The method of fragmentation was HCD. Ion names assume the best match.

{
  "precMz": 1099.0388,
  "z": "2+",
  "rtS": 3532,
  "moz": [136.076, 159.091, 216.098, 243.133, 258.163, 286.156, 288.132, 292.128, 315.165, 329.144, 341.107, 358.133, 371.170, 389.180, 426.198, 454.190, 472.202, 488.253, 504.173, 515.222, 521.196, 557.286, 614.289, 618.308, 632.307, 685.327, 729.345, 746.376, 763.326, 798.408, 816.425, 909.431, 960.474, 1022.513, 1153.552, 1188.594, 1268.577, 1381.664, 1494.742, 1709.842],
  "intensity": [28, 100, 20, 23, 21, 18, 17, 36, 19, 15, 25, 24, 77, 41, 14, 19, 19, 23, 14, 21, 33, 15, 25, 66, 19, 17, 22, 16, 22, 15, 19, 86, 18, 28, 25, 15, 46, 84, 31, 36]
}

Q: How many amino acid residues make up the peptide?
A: The peptide is 19 residues long.

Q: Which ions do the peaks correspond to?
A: 618.308 [y6]; 746.376 [y7]; 909.431 [y8]; 1022.513 [y9]; 1153.552 [y10]; 1268.577 [y11]; 1381.664 [y12]; 1494.742 [y13]; 1709.842 [y15]; 389.180 [b3]; 488.253 [b4]; 816.425 [b7]; 729.345 [y7-NH3]; 371.170 [b3-H2O]; 685.327 [b6-H2O]; 798.408 [b7-H2O]; 216.098 [int. SQ]; 243.133 [int. LE]; 286.156 [int. WV]; 288.132 [int. TW]; 292.128 [int. YQ]; 315.165 [int. VSQ]; 358.133 [int. QGGD]; 136.076 [imm Y]; 159.091 [imm W]

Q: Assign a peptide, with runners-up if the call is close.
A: TTWVSQILDMIYQGGDLEK
Assignment confidence: 90%
Next best: none found

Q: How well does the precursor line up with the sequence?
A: From the calculated m/z, 1099.0459, an error of -6.5 ppm follows.

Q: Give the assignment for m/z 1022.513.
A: At m/z 1022.513: y9, corresponding to the last 9 residues (IYQGGDLEK), charge 1+.

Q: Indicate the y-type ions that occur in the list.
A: y6, y7, y8, y9, y10, y11, y12, y13 and y15.

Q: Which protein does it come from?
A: Sulfotransferase 1A1 (SULT1A1, P50225), residues 51 to 69 (other genes whose proteins hold it: 3).